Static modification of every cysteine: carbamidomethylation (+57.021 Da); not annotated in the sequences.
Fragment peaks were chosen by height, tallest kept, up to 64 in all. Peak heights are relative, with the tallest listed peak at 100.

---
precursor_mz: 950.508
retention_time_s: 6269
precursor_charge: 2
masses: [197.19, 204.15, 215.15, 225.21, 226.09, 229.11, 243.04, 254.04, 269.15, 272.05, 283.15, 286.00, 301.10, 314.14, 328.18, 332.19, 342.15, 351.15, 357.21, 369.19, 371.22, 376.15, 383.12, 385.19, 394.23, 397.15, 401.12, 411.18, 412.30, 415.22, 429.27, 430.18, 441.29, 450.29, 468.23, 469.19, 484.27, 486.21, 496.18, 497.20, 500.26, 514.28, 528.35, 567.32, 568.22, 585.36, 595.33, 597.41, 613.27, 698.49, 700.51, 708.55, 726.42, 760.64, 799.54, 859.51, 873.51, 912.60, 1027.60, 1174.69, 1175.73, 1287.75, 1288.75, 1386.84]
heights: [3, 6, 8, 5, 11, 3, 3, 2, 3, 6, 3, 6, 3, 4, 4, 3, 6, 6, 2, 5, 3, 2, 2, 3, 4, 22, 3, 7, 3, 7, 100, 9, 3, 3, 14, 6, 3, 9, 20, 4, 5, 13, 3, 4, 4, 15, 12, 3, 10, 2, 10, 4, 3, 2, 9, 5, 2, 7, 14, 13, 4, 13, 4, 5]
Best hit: ELGDVVLFDIVDGVPQGK
Reliability: 99%
Next best: none close
Formula: C86H138N20O28
Bonds covered: 14 of 17
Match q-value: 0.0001
Protein match: Malate dehydrogenase (mdh, A9W386)
Position in protein: 26-43
Protein's organism: Methylorubrum extorquens
Observed mass: 1899.001 Da
Identified fragments: 204.15 y2+; 215.15 a2+; 225.21 b2-H2O+; 243.04 b2+; 314.14 y3-H2O+; 332.19 y3+; 397.15 b4-H2O+; 415.22 b4+; 429.27 y4+; 430.18 y4+ isotope; 486.21 a5+; 496.18 b5-H2O+; 497.20 b5-H2O+ isotope; 514.28 b5+; 528.35 y5+; 567.32 y6-H2O+; 585.36 y6+; 595.33 b6-H2O+; 613.27 b6+; 698.49 a7+; 700.51 y7+; 708.55 b7-H2O+; 726.42 b7+; 799.54 y8+; 873.51 b8+; 912.60 y9+; 1027.60 y10+; 1174.69 y11+; 1175.73 y11+ isotope; 1287.75 y12+; 1288.75 y12+ isotope; 1386.84 y13+

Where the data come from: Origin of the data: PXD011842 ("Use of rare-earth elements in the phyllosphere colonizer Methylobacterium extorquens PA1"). The sample comes from Methylorubrum extorquens PA1. Sample conditions: strain: PA1; material: bacterial cells. Proteins were subjected to digestion with trypsin. Fragmentation by HCD; spectra measured on Orbitrap Fusion. The fragment scans are low resolution (about ±0.5 m/z).